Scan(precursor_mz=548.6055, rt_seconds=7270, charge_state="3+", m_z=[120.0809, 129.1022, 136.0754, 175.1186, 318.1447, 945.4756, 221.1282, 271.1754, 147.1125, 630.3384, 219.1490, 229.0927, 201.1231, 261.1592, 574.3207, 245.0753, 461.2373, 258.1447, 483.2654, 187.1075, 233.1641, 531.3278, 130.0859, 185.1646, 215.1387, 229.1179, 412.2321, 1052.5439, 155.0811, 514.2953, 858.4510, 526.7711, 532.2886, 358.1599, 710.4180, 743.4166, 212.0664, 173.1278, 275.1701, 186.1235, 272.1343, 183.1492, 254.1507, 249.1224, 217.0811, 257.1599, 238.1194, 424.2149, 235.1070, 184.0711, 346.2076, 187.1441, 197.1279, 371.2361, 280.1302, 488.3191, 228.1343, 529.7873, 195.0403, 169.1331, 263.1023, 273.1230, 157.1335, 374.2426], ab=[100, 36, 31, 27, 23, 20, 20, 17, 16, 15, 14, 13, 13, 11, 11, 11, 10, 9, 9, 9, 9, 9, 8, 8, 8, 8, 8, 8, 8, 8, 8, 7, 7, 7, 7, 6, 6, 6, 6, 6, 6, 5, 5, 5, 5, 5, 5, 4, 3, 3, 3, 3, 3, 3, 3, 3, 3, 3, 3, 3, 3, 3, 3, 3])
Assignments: 120.0809 immonium F | 129.1022 y1-H2O | 945.4756 y8 | 147.1125 y1 | 630.3384 y5 | 229.0927 b2 | 258.1447 y2-NH3 | 483.2654 y4 | 130.0859 y1-NH3 | 412.2321 y3 | 858.4510 y7 | 358.1599 int. LDE | 743.4166 y6 | 212.0664 b2-NH3 | 275.1701 y2 | 257.1599 y2-H2O | 529.7873 y9++
Sequence: NNLDEISDIFAHQK - 99%
Modifications: none | Molecular formula: C71H110N20O25 | Matched intensity: 42% | Backbone bonds with an ion: 10 of 13 | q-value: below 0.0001 | Source protein: Inhibitory regulator protein IRA2 (IRA2, P19158) | Residues: 2612-2625 | Species: Saccharomyces cerevisiae | Measured neutral mass: 1642.795 Da | Order not shown by the fragments: L3-E5

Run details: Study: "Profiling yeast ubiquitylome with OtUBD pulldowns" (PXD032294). Organism: Saccharomyces cerevisiae. The sample: material: whole cell lysate, affinity pulldown eluate; medium: YPD; time: mid-exponential phase. Enzymatic digestion was performed using trypsin. Measurements were performed with Q Exactive as the instrument.